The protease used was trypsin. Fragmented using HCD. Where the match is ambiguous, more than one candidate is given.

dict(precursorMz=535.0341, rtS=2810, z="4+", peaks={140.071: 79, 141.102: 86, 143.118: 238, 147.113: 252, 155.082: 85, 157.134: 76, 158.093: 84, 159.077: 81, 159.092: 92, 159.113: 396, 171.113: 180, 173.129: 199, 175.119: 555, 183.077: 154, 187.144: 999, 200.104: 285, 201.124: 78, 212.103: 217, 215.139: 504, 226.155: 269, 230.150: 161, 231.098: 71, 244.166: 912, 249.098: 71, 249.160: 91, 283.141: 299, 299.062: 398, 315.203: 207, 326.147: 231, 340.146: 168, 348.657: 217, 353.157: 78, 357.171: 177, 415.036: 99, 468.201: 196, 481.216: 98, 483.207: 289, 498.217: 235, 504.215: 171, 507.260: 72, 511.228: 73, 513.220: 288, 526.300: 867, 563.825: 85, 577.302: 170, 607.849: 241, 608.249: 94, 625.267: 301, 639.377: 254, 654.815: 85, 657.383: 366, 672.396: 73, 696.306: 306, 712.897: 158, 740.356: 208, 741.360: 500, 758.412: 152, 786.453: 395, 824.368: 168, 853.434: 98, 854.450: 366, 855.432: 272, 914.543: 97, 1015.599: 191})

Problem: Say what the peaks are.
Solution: 147.113 y1, 226.155 y2-H2O, 244.166 y2, 283.141 int(PNA), 315.203 y3, 340.146 b7-NH3^2, 348.657 b7^2, 353.157 b3, 511.228 b5, 526.300 y5, 607.849 y11^2, 608.249 b6-NH3, 625.267 b6, 639.377 y6, 657.383 y12^2, 696.306 b7, 712.897 y13-NH3^2, 741.360 b14-NH3^2, 786.453 y7, 824.368 b8, 914.543 y8, 1015.599 y9

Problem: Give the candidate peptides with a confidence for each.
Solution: SQHTGNAQVAQTKFLPNAPK 99%

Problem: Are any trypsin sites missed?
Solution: 1 left uncut: after K13.

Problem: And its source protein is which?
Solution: ATP-dependent RNA helicase (DDX1, A0A5F5PUY6), residues 334 to 353.